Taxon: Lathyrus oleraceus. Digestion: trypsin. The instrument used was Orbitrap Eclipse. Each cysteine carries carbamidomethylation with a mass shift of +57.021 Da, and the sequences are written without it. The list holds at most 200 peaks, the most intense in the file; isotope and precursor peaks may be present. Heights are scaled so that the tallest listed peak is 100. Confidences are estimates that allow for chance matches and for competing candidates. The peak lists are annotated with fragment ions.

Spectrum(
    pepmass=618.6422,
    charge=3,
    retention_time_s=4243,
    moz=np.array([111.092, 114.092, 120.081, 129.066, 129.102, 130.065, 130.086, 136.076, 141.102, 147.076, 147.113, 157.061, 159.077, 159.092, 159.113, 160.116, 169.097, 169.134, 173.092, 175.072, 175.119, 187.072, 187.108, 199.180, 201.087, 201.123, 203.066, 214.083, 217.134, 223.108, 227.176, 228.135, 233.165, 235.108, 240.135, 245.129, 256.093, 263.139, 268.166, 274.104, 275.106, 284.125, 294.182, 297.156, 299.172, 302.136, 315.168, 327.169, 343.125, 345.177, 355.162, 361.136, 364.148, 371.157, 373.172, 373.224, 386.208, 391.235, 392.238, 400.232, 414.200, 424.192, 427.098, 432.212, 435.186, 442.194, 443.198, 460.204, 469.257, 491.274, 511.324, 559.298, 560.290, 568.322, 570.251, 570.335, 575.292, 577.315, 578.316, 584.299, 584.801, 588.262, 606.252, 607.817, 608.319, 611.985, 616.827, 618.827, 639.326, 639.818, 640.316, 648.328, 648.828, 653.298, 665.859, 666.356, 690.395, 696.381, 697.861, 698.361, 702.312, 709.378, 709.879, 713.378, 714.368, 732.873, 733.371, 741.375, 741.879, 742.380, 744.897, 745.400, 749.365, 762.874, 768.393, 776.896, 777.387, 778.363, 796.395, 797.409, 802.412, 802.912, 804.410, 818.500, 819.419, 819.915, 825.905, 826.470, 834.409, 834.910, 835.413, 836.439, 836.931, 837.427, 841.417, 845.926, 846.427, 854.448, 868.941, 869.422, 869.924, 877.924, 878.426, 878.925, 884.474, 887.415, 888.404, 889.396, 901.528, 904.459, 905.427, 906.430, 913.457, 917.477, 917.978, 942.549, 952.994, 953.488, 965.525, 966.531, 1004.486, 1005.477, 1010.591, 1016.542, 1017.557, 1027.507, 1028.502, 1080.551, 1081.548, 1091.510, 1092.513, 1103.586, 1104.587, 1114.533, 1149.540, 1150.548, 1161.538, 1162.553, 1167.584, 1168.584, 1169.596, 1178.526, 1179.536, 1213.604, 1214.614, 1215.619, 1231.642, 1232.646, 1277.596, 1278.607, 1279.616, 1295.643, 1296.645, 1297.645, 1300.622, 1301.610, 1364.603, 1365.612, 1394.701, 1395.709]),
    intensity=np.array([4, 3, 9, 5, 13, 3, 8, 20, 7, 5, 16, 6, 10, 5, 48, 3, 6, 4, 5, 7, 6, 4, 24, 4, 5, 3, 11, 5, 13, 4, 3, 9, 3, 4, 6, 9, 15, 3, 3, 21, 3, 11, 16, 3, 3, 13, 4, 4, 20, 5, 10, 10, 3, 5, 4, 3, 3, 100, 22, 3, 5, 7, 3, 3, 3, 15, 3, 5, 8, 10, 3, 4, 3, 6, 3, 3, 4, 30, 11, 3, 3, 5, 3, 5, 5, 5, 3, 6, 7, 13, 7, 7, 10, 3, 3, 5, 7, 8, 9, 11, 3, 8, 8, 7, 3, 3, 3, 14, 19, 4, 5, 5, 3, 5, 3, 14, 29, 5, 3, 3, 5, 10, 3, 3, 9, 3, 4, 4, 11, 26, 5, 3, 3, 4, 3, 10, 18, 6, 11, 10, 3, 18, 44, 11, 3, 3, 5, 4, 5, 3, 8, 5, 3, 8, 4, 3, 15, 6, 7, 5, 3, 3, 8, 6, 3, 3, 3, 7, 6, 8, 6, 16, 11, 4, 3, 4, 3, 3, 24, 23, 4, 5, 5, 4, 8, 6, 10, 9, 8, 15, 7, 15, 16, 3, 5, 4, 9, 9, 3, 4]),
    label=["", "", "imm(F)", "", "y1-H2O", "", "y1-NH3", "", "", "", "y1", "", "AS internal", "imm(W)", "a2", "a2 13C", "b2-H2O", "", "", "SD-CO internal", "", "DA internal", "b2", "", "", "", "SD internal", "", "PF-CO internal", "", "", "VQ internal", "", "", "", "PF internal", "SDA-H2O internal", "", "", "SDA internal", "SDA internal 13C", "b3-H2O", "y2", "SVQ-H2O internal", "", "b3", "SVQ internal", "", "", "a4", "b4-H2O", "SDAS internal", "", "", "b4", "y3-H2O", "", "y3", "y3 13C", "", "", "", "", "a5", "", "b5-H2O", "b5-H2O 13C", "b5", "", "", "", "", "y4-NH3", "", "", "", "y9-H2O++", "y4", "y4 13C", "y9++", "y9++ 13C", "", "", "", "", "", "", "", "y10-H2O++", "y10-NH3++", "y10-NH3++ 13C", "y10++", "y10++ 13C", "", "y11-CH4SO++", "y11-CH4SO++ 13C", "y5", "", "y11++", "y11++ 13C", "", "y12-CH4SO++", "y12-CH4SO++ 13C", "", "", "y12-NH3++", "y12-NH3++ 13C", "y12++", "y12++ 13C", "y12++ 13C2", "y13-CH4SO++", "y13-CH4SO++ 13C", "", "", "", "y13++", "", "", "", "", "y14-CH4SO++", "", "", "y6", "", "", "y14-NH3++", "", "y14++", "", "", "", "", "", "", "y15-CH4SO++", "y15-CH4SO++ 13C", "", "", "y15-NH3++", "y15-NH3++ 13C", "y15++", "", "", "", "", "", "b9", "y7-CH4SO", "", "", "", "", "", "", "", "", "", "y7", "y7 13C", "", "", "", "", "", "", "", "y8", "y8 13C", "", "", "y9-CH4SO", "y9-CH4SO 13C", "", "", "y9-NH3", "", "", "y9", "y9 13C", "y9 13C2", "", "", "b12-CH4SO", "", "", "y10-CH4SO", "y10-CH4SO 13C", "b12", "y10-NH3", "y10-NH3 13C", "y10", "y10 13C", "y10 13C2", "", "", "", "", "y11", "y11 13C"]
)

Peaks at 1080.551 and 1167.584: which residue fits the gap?
For a gap of 87.033, the match is serine (S), with residue mass 87.032.

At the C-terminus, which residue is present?
K = lysine.

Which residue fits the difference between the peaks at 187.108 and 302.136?
The step is 115.028; aspartate (D) has residue mass 115.027 and matches it.

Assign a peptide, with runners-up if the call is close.
VSDASVQSDM(ox)KLWPFK
How sure: very strong, 99%
Competing matches: n/a

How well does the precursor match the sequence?
Compared with the calculated m/z (618.6416), the error amounts to +1.0 ppm.